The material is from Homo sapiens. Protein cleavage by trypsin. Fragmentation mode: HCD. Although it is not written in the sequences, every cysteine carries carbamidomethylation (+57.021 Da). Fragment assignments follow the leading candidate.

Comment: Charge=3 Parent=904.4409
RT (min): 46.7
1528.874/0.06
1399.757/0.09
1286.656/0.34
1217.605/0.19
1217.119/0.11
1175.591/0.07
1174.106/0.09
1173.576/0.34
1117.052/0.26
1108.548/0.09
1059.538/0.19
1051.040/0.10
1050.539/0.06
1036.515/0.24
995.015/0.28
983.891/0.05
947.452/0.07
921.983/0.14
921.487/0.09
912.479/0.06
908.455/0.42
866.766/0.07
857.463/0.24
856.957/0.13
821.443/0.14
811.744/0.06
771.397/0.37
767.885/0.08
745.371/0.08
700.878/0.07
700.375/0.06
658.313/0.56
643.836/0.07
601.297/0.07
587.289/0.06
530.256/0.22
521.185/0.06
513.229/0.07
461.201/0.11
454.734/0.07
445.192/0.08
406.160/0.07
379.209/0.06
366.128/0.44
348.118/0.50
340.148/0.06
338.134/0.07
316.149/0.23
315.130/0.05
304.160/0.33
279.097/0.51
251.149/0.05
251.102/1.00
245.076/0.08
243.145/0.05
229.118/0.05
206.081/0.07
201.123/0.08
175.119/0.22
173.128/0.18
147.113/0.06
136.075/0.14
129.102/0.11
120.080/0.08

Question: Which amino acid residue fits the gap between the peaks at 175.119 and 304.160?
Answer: Observed difference: 129.041. Matching residue: glutamate (E). Residue mass: 129.043.

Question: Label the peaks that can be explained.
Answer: 120.080 = imm(F), 136.075 = imm(Y), 173.128 = int. SL-CO, 175.119 = y(1), 201.123 = int. SL, 229.118 = int. LD, 243.145 = int. NK, 245.076 = int. DE, 251.102 = a(2), 251.149 = int. LH, 279.097 = b(2), 304.160 = y(2), 315.130 = int. EAN, 316.149 = int. SLD, 338.134 = a(3), 348.118 = b(3)-H2O, 366.128 = b(3), 379.209 = int. LHQ, 406.160 = int. EFE, 445.192 = int. SLDE, 454.734 = y(8)++, 461.201 = b(4)-H2O, 513.229 = y(4)-NH3, 521.185 = int. DEFE, 530.256 = y(4), 587.289 = y(10)++, 601.297 = y(5), 643.836 = y(11)++, 658.313 = y(6), 700.375 = y(12)++, 700.878 = y(12)++ 13C, 771.397 = y(7), 811.744 = y(21)+++, 821.443 = y(14)++, 856.957 = y(15)++, 857.463 = y(15)++ 13C, 908.455 = y(8), 912.479 = y(16)-H2O++, 921.487 = y(16)++, 921.983 = y(16)++ 13C, 995.015 = y(17)++, 1036.515 = y(9), 1050.539 = y(18)-H2O++, 1051.040 = y(18)-H2O++ 13C, 1059.538 = y(18)++, 1108.548 = y(19)-NH3++, 1117.052 = y(19)++, 1173.576 = y(10), 1217.119 = y(21)++, 1286.656 = y(11), 1399.757 = y(12)

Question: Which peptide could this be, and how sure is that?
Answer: {"DYSLDEFEANKILHQHLGAPEER": "secure"}